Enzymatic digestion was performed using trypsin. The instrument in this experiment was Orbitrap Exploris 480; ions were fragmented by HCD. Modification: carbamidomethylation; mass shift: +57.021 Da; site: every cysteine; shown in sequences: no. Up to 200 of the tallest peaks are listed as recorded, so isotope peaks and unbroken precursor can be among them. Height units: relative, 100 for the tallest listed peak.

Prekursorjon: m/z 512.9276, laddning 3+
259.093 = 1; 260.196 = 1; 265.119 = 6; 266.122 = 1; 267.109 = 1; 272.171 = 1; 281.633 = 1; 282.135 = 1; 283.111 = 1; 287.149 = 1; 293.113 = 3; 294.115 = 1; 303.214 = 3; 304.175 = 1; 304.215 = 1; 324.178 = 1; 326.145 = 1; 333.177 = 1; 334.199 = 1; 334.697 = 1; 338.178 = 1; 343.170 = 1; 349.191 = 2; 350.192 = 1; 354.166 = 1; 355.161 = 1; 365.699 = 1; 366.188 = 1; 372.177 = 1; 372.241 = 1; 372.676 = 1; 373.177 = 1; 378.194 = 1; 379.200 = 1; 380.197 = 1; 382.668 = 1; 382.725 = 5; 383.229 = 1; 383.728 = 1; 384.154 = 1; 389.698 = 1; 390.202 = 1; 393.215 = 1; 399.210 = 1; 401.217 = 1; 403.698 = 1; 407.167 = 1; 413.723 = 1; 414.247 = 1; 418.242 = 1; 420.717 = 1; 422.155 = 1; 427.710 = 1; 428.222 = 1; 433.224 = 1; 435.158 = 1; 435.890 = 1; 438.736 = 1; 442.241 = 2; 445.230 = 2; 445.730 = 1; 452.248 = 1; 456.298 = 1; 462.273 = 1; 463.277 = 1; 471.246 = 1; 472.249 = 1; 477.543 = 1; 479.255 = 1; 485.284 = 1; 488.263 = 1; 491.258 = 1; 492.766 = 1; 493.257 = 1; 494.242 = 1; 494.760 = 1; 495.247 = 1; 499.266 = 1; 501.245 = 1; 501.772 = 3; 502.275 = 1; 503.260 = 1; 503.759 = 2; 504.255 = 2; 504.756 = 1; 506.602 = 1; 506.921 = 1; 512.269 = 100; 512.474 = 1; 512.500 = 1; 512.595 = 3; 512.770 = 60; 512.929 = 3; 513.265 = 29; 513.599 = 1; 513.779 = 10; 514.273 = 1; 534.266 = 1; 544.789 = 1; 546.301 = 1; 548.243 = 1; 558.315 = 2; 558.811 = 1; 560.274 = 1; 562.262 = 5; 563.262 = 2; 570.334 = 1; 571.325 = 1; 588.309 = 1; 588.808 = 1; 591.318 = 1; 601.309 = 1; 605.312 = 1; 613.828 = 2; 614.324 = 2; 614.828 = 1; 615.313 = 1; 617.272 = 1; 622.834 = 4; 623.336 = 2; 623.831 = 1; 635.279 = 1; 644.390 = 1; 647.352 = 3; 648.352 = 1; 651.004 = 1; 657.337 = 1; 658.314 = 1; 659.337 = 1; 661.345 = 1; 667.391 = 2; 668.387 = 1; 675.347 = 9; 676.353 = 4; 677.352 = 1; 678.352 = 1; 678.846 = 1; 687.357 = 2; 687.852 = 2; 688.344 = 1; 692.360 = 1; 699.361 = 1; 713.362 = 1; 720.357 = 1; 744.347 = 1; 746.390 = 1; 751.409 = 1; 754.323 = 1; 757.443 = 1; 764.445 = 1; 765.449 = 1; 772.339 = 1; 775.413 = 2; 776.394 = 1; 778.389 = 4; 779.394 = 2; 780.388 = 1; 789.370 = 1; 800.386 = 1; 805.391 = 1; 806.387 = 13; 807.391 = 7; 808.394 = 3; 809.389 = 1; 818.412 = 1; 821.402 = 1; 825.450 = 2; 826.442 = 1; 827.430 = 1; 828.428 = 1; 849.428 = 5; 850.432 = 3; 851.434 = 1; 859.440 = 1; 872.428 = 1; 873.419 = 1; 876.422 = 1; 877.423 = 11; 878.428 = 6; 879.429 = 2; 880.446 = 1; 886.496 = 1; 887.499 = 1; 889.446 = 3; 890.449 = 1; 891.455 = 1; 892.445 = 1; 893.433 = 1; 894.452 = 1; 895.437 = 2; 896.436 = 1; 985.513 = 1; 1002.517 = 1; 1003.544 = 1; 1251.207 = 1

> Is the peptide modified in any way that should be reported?
No, nothing to report.

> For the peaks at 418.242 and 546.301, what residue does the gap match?
The separation is 128.059, consistent with glutamine (Q) at residue mass 128.059.

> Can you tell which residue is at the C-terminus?
R (arginine).

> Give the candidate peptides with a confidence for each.
YEELLNQTQDKR, high, 99%

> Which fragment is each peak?
* 265.119 = a(2)
* 266.122 = a(2) iso1
* 293.113 = b(2)
* 294.115 = b(2) iso1
* 303.214 = y(2)
* 304.215 = y(2) iso1
* 324.178 = y(5)++
* 354.166 = EEL-H2O internal
* 372.177 = EEL internal
* 379.200 = y(6)-H2O++
* 401.217 = y(3)-NH3
* 418.242 = y(3)
* 422.155 = b(3)
* 445.230 = y(7)++
* 445.730 = y(7)++ iso1
* 492.766 = y(8)-H2O++
* 493.257 = y(8)-NH3++
* 501.772 = y(8)++
* 502.275 = y(8)++ iso1
* 506.921 = p-H2O+++
* 512.929 = p+++
* 546.301 = y(4)
* 558.315 = y(9)++
* 613.828 = y(10)-H2O++
* 614.324 = y(10)-NH3++
* 614.828 = y(10)-NH3++ iso1
* 622.834 = y(10)++
* 623.336 = y(10)++ iso1
* 647.352 = y(5)
* 648.352 = y(5) iso1
* 678.352 = y(11)-H2O++
* 687.357 = y(11)++
* 775.413 = y(6)
* 872.428 = b(7)-H2O
* 889.446 = y(7)
* 890.449 = y(7) iso1
* 891.455 = y(7) iso2
* 985.513 = y(8)-NH3

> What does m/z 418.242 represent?
The ion y(3) accounts for m/z 418.242: the last 3 residues (DKR), charge 1+.

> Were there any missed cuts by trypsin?
Uncut after K11; total 1.

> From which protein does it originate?
Energy-dependent translational throttle protein EttA (mac1, Q1DEU5), residues 296 to 307.

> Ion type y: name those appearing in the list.
y2, y3, y4, y5, y6, y7, y8, y9, y10 and y11.